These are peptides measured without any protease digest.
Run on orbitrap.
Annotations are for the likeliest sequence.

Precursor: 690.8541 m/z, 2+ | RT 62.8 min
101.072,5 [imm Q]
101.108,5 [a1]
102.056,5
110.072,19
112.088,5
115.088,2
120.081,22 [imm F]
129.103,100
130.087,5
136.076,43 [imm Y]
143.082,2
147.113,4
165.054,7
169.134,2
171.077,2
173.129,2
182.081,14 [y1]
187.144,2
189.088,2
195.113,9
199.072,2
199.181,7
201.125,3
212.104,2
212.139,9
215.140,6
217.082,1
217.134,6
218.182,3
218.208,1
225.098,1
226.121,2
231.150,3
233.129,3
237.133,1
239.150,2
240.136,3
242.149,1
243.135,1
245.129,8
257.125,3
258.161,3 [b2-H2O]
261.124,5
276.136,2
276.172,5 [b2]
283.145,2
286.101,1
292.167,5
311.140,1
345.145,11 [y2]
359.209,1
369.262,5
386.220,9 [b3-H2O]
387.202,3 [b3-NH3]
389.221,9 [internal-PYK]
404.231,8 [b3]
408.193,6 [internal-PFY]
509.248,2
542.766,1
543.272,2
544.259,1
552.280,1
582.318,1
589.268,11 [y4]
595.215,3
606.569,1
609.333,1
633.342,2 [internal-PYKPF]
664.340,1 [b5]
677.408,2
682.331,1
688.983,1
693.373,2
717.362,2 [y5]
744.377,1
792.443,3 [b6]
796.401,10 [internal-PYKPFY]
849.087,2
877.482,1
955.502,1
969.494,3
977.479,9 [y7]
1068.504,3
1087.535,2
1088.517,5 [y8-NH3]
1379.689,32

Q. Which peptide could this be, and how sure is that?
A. KFQPYKPFYY
Estimated confidence: near certain, 99%